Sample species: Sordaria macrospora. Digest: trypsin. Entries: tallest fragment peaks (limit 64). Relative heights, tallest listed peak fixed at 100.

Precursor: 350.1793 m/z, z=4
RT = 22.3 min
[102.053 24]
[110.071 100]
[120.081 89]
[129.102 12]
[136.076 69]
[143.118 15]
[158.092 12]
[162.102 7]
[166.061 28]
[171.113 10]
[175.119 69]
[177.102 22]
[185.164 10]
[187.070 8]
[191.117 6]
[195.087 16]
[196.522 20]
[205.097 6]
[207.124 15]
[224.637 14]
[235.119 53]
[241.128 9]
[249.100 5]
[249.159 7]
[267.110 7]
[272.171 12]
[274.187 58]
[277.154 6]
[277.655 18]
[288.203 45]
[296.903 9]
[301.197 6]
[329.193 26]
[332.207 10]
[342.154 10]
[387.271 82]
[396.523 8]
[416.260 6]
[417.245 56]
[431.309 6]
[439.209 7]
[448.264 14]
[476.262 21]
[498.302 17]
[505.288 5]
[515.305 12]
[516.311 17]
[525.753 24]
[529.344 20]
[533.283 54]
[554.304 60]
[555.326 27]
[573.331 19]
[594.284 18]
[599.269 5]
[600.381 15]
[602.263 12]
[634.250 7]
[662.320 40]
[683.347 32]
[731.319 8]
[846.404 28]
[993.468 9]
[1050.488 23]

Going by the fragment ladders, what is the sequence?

Taking the precursor at m/z 350.1793 with its charge of 4+, we get a neutral mass of 1396.688 Da.

From the C-terminus, the y series, with water plus one proton (19.018) as its origin:
y1 175.119: +156.101 = R
y2 288.203: +113.084 = L/I
y3 417.245: +129.042 = E
y4 554.304: +137.059 = H
y5 683.347: +129.043 = E
y6 846.404: +163.057 = Y
y7 993.468: +147.064 = F
y8 1050.488: +57.020 = G
The last y ion falls 347.21 short of MH+, which corresponds to residues not identified by this step

These singly charged ions give only part of the sequence: <347.21>GFYEHELR. L stands for leucine or isoleucine, which have the same mass.

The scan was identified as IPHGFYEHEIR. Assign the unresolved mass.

IPH weighs 347.196, for the gap of 347.21.
The whole peptide comes to 1396.689 Da, against 1396.688 measured.

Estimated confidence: firm, 99%
Peak identities:
| m/z | ion |
|---|---|
| 110.071 | imm. H |
| 120.081 | imm. F |
| 136.076 | imm. Y |
| 158.092 | y1-NH3 |
| 175.119 | y1 |
| 177.102 | int GF-CO |
| 195.087 | int HG |
| 205.097 | int GF |
| 207.124 | int PH-CO |
| 235.119 | int PH |
| 249.100 | int EH-H2O |
| 267.110 | int EH |
| 277.655 | y4²⁺ |
| 288.203 | y2 |
| 342.154 | int HGF |
| 396.523 | y9³⁺ |
| 417.245 | y3 |
| 439.209 | int PHGF |
| 525.753 | y8²⁺ |
| 554.304 | y4 |
| 594.284 | y9²⁺ |
| 683.347 | y5 |
| 846.404 | y6 |
| 993.468 | y7 |
| 1050.488 | y8 |
Further peaks fit a co-eluting peptide: TRAFGELVR, charge 3, m/z 350.20; its peaks: y2 274.187, b3 329.193, y3 387.271, b4 476.262, y4 516.311, b5 533.283, y5 573.331, b6 662.320